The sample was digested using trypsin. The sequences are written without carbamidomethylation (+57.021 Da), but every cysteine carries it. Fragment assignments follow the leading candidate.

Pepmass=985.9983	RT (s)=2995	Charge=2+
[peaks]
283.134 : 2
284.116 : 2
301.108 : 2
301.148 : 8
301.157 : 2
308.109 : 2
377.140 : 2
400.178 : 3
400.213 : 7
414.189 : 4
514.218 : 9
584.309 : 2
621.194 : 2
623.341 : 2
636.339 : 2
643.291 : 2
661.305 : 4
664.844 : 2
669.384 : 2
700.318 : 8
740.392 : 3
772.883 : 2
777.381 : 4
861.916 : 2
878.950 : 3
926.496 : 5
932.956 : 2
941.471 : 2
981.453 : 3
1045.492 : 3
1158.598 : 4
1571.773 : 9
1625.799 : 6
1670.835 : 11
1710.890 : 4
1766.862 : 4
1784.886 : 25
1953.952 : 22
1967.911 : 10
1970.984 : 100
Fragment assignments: 301.148 [y3] | 400.178 [int GDQV] | 400.213 [y4] | 636.339 [b12(2+)] | 643.291 [b6-18] | 661.305 [b6] | 664.844 [b13(2+)] | 700.318 [y7] | 777.381 [b15-18(2+)] | 926.496 [y9] | 932.956 [b18-17(2+)] | 941.471 [b18(2+)] | 1045.492 [b10] | 1158.598 [b11] | 1571.773 [b15] | 1670.835 [b16] | 1766.862 [b17-18] | 1784.886 [b17] | 1970.984 [precursor]
Top candidate: NFEGGRPSSIIIGDQVNPA
Confidence: high
Modifications: none
Molecular formula: C85H135N25O29
Bond coverage: 9 of 18
Observed mass: 1969.982 Da